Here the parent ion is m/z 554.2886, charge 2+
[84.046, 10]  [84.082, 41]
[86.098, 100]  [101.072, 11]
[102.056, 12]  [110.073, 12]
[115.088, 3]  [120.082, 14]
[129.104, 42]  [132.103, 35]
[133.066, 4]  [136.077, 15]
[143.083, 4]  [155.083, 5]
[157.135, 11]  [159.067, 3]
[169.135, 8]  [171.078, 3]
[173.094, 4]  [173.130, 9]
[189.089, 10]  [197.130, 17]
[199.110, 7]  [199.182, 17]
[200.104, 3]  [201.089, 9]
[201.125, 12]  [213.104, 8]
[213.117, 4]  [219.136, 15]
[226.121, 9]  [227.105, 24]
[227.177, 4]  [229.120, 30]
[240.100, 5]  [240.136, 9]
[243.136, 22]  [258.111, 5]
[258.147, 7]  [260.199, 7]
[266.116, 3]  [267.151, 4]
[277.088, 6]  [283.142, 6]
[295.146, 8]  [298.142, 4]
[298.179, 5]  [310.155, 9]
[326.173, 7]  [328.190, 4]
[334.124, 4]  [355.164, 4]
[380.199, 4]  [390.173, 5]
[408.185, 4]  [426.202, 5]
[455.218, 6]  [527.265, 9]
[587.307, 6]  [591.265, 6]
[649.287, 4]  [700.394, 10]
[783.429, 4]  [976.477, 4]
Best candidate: KESLELM(ox)EL 0.99
Modified residues: oxidation on M7 | Theoretical neutral mass: 1106.5529 Da | Precursor error: +8.8 ppm | Intensity explained: 38% | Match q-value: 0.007 | From protein: Tumor protein p73 (TP73, O15350) | Precursor neutral mass: 1106.563 Da
Ion assignments:
[84.046, 10](E-18 immonium)  [84.082, 41](K-17 immonium)
[86.098, 100](L/I immonium)  [101.072, 11](none)
[102.056, 12](E immonium)  [110.073, 12](none)
[115.088, 3](none)  [120.082, 14](none)
[129.104, 42](none)  [132.103, 35](y1)
[133.066, 4](none)  [136.077, 15](none)
[143.083, 4](none)  [155.083, 5](none)
[157.135, 11](none)  [159.067, 3](none)
[169.135, 8](none)  [171.078, 3](none)
[173.094, 4](none)  [173.130, 9](none)
[189.089, 10](none)  [197.130, 17](none)
[199.110, 7](none)  [199.182, 17](none)
[200.104, 3](none)  [201.089, 9](none)
[201.125, 12](none)  [213.104, 8](none)
[213.117, 4](none)  [219.136, 15](none)
[226.121, 9](none)  [227.105, 24](none)
[227.177, 4](none)  [229.120, 30](none)
[240.100, 5](none)  [240.136, 9](b2-18)
[243.136, 22](y2-18)  [258.111, 5](none)
[258.147, 7](b2)  [260.199, 7](none)
[266.116, 3](none)  [267.151, 4](none)
[277.088, 6](none)  [283.142, 6](none)
[295.146, 8](none)  [298.142, 4](none)
[298.179, 5](none)  [310.155, 9](none)
[326.173, 7](none)  [328.190, 4](none)
[334.124, 4](none)  [355.164, 4](none)
[380.199, 4](none)  [390.173, 5](y3-18)
[408.185, 4](y3)  [426.202, 5](none)
[455.218, 6](none)  [527.265, 9](none)
[587.307, 6](b5)  [591.265, 6](none)
[649.287, 4](none)  [700.394, 10](b6)
[783.429, 4](b7-64)  [976.477, 4](b8)

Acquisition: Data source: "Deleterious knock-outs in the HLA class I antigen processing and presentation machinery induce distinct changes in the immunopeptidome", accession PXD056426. Organism of origin: Homo sapiens. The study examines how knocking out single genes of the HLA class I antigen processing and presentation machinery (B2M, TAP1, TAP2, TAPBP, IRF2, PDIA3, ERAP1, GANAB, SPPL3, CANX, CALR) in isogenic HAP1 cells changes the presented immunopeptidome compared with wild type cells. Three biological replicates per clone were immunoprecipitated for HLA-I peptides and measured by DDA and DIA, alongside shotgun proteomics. The sample: strain: HAP1; material: cultured cells; extract: HLA class I immunopeptides (W6/32 immunoprecipitation). The peptides were measured without protease digestion. MS2 spectra: HCD, acquired on Q Exactive HF.